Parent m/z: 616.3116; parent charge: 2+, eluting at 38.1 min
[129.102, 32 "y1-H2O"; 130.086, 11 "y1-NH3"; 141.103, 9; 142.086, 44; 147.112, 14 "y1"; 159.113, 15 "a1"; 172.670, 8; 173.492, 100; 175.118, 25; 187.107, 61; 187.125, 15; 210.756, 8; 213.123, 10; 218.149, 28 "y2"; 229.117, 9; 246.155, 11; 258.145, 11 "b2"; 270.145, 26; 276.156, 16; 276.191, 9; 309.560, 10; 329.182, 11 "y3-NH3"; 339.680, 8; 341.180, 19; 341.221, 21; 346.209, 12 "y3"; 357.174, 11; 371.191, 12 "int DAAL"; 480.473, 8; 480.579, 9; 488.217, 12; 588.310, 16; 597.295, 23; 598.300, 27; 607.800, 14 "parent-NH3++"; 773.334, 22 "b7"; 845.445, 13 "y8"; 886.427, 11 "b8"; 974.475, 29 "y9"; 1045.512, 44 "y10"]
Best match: K(cm)AEEDAALQAK (confidence 75%)
Measured neutral mass: 1230.609 Da

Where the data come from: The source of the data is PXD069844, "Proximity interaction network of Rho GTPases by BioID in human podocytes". Taxonomy: Homo sapiens. Recorded for this sample: material: immortalized podocytes, streptavidin pulldown; treatment: BioID bait Rac1; genotype: wild type. The digest was prepared with trypsin. Mass spectrometer: Orbitrap Fusion.